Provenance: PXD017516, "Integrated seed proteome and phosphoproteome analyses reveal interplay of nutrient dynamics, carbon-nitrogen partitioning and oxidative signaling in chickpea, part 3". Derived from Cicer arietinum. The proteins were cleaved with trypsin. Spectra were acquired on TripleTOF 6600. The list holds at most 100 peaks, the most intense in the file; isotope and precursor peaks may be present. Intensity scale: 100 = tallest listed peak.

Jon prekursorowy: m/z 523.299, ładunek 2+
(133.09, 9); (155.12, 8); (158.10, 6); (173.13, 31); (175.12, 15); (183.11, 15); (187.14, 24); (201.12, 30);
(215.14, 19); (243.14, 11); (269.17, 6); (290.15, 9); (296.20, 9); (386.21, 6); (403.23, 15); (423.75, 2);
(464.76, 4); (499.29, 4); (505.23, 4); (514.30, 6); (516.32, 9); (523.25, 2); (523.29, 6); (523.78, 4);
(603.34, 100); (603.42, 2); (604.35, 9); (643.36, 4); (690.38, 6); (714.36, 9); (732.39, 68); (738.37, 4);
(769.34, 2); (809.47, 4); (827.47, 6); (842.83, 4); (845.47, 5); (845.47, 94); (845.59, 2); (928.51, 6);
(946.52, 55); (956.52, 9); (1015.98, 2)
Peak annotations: y1 +R = 175.12, y2 +D = 290.15, y3 +L = 403.23, y4 +L = 516.32, y5 +S = 603.34, y6 +E = 732.39, y7 +L = 845.47, y8 +T = 946.52, b2 +VT = 201.12, b6 = 643.36, y3-NH3 = 386.21, y4-NH3 = 499.29, y7-H2O = 827.47, y8-H2O = 928.51, y8-H2O 2+ = 464.76, b2-H2O = 183.11, b3-H2O = 296.20, a2 = 173.13, parent-H2O 2+ = 514.30, parent 2+ = 523.29, int. TL-CO = 187.14, int. TL = 215.14, y5 13C = 604.35
Candidate: VTLESLLDR (secure, 99%)
PTMs: none; Elemental formula: C45H80N12O16; Protein match: Uncharacterized protein LOC101494407 isoform X1 (LOC101494407, A0A1S2YPJ3); Position in protein: 234-242; Residues whose order the peaks leave open: none